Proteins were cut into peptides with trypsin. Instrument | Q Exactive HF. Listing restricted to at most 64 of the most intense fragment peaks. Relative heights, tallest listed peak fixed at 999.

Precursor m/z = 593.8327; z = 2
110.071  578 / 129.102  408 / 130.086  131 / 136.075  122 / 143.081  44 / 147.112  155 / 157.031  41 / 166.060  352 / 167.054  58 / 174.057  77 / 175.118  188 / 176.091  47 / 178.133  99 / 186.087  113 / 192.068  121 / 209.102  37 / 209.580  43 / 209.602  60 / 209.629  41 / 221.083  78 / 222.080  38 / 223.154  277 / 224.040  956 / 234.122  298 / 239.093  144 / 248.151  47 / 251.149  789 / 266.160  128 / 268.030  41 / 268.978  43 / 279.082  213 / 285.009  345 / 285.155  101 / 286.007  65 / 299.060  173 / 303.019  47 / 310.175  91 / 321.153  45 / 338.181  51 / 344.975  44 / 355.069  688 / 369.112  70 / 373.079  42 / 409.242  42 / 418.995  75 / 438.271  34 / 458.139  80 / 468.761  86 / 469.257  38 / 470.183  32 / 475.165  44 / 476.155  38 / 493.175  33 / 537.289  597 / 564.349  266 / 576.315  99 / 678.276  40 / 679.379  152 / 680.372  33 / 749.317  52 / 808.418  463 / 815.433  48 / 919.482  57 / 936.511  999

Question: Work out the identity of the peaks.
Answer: 175.12 y1+, 338.18 y2+, 564.35 y4+, 679.38 y5+, 808.42 y6+, 936.51 y7+, 468.76 y7++, 537.29 y8++, 251.15 b2+, 321.15 y2-NH3+, 919.48 y7-NH3+, 223.15 a2+, 266.16 HK internal, 110.07 Imm-H, 136.08 Imm-Y

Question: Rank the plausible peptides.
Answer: LHKEDLIYR (prob. 99%)

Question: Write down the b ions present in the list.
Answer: b2.

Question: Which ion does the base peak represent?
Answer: Assignment for m/z 936.511: y7+, i.e. the last 7 residues (KEDLIYR), charge 1+.

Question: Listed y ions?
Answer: y1, y2, y4, y5, y6, y7 and y8.